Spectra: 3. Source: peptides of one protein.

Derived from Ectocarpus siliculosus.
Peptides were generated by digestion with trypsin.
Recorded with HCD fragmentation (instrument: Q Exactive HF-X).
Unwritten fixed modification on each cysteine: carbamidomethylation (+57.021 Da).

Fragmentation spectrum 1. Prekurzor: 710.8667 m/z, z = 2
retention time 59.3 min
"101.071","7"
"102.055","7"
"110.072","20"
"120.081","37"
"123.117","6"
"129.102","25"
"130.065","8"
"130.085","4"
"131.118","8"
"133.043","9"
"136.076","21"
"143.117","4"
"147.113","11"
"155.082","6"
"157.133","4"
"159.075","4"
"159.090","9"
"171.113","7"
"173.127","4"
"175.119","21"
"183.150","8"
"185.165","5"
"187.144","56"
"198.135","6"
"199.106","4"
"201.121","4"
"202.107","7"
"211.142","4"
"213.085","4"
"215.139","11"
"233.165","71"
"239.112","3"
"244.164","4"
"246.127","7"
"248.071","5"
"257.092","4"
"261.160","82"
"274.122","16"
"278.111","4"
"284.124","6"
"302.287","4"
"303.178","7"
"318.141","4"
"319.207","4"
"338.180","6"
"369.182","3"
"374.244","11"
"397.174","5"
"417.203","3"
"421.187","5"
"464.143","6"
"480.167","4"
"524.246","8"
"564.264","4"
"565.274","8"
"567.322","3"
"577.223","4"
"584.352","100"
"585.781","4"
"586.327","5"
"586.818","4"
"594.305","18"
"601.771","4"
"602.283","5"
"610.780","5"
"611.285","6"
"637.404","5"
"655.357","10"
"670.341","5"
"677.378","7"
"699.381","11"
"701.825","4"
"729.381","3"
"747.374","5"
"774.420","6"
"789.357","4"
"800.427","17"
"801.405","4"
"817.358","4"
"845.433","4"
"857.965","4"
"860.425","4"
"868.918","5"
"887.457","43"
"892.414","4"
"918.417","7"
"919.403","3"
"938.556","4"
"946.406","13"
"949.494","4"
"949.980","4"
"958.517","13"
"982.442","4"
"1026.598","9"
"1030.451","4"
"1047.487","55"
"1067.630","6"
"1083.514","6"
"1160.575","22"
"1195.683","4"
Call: LFICSTDPALQR (prob. 99%)
Peak assignments:
immonium Q 101.071
immonium F 120.081
immonium C(cam) 133.043
y1 175.119
a2 233.165
int(IC-CO) 246.127
int(CS) 248.071
b2 261.160
int(IC) 274.122
int(DPA) 284.124
y2 303.178
b3 374.244
int(CSTD) 464.143
y9^2+ 524.246
y5-NH3 567.322
y5 584.352
y6 699.381
y7 800.427
y8 887.457
y9 1047.487
y10 1160.575

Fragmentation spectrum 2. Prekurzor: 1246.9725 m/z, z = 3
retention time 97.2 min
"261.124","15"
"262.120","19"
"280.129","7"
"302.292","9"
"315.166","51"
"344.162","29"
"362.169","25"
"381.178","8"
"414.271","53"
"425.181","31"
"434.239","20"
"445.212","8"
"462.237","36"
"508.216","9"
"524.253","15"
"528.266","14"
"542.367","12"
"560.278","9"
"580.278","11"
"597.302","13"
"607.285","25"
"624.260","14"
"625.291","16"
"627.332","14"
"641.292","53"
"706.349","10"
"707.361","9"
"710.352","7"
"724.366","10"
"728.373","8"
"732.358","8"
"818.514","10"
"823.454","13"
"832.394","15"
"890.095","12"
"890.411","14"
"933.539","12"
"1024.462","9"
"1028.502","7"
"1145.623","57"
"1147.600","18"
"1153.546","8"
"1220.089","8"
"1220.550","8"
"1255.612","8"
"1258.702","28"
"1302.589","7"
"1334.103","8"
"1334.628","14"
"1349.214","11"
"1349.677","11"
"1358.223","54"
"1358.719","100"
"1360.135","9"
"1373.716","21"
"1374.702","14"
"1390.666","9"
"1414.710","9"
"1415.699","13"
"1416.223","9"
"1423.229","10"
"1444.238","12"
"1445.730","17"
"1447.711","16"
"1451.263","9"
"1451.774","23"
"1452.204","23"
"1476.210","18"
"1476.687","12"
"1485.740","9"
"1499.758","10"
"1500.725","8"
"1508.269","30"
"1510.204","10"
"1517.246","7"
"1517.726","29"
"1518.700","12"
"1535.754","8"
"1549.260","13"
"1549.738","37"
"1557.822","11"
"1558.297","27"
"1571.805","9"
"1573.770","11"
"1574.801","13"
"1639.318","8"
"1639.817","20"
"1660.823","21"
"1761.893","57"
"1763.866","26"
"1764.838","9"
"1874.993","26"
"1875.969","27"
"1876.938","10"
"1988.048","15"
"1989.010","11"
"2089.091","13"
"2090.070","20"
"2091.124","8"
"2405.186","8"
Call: TVNFYVNGEPTLTDVTLITSEADLPDDLYKPGLK (prob. 99%)
Peak assignments:
b3 315.166
y4 414.271
int(NFY) 425.181
a4 434.239
b4-NH3 445.212
b4 462.237
int(VNFY) 524.253
int(PTLTD) 528.266
y5 542.367
a5 597.302
b5-H2O 607.285
b5 625.291
int(PTLTDV) 627.332
b6-H2O 706.349
b6 724.366
int(PDDLYK) 732.358
y7 818.514
y8 933.539
b9 1024.462
y10 1145.623
y11 1258.702
y25-H2O^2+ 1349.214
y25^2+ 1358.223
y25^2+ 13C 1358.719
y12 1373.716
y27^2+ 1451.263
y27^2+ 13C 1451.774
y28-NH3^2+ 1499.758
y28^2+ 1508.269
y29^2+ 1557.822
y30^2+ 1639.318
y30^2+ 13C 1639.817
y15 1660.823
y16 1761.893
y17 1874.993
y18 1988.048
y19 2089.091

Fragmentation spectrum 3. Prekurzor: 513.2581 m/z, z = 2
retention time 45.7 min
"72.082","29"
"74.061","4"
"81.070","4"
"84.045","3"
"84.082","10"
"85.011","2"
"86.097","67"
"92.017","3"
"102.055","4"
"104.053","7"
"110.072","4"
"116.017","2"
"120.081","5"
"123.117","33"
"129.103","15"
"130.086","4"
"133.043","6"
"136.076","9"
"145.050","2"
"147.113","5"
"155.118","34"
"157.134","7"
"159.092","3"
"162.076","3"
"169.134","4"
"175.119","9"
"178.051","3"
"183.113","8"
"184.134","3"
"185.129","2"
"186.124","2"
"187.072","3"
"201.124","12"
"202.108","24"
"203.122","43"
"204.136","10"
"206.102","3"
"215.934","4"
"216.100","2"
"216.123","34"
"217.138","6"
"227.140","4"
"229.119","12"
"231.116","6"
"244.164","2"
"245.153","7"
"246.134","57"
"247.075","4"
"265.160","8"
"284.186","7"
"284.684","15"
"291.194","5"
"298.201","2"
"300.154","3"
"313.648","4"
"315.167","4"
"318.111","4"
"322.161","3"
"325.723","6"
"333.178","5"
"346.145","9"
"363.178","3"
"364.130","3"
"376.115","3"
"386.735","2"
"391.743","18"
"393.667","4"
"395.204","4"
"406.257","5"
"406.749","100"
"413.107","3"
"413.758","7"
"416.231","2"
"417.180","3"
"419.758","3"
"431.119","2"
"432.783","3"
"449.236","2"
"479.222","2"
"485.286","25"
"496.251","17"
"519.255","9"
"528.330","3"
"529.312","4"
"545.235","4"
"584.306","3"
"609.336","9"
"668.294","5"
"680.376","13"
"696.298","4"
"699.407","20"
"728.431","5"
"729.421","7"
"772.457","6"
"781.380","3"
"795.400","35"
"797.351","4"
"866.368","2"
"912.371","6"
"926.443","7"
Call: VMDAITGYR (prob. 99%)
Peak assignments:
immonium V 72.082
immonium T 74.061
immonium L/I 86.097
immonium M 104.053
immonium Y 136.076
y1 175.119
a2 203.122
b2 231.116
int(DAI) 300.154
int(MDA) 318.111
b3 346.145
y3 395.204
b4 417.180
y4-NH3 479.222
y4 496.251
y5 609.336
y6 680.376
y7 795.400
y8 926.443

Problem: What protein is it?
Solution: Mannitol 1-phosphate dehydrogenase (MPDH1, D7FMJ8).

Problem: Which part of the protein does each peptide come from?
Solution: VMDAITGYR (73-81), TVNFYVNGEPTLTDVTLITSEADLPDDLYKPGLK (187-220), LFICSTDPALQR (221-232).

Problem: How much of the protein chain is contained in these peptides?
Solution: covered=55; length=525 residues; coverage=10%